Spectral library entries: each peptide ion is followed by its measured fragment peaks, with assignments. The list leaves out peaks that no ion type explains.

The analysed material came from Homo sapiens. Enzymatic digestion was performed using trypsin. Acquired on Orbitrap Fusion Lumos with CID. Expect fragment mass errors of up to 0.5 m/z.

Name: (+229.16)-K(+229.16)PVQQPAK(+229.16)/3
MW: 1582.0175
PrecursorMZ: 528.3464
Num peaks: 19
294.2 9 b1(2+)
376.3 15 y1
377.4 3 y1 M+1
392.5 14 b3(2+) or y5-NH3(2+)
400.8 3 y5(2+)
447.3 9 y2
448.1 3 y2 M+1
450.4 3 y6(2+)
456.4 44 b4(2+)
520.4 100 b5(2+)
522.6 57 precursor-H2O(3+)
544.4 62 y3
545.3 14 y3 M+1
569.0 2 b6(2+)
587.4 17 b1
588.4 2 b1 M+1
672.4 6 y4
996.6 8 y7
1039.7 3 b5
Estimated probability: 99%

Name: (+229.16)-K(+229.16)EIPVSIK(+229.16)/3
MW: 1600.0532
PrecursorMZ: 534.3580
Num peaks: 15
358.9 91 b2(2+)
376.3 50 y1
415.5 100 b3(2+)
463.9 13 b4(2+)
489.4 64 y2
490.4 12 y2 M+1
513.6 32 b5(2+)
548.1 11 b6-H2O(2+)
557.3 82 b6(2+)
576.3 20 y3
577.3 8 y3 M+1
613.9 34 b7(2+)
716.4 4 b2
772.5 47 y5
773.5 26 y5 M+1
Estimated probability: 99%

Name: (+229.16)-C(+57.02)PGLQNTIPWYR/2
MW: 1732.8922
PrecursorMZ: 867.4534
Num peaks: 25
362.2 51 a1
390.2 87 b1
391.2 21 b1 M+1
544.2 10 b3
604.2 31 y4-NH3
621.3 100 y4
629.3 9 a4
657.4 17 b4
673.2 29 y11(2+)
734.4 11 y5
785.4 16 b5
859.2 75 precursor-NH3(2+)
899.5 8 b6
949.5 17 y7
1000.6 24 b7
1060.5 5 y8-NH3
1077.6 40 y8
1078.7 31 y8 M+1
1085.6 8 a8
1095.6 10 b8-H2O
1113.6 60 b8
1173.6 12 y9-NH3
1327.7 6 y11-NH3
1344.7 62 y11
1559.8 8 b11
Estimated probability: 99%

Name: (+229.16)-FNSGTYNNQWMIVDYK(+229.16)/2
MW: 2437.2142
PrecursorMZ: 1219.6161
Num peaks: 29
377.2 6 b1
463.3 7 a2
491.3 7 b2
539.3 100 y2
540.3 31 y2 M+1
654.2 20 y3
736.3 14 b5
753.3 21 y4
754.4 8 y4 M+1
866.4 15 y5
1013.4 14 b7
1127.5 7 b8
1165.7 6 y7-H2O
1183.7 14 y7
1184.6 12 y7 M+1
1311.7 8 y8
1312.7 8 y8 M+1
1425.6 9 y9
1426.6 9 y9 M+1
1441.6 10 b10
1539.8 7 y10
1572.7 8 b11
1685.8 21 b12 or y11-NH3
1784.7 14 b13
1785.8 26 y12-H2O
1786.6 8 y12-H2O M+1
1803.9 6 y12
1882.8 9 b14-NH3
1899.9 25 b14
Estimated probability: 99%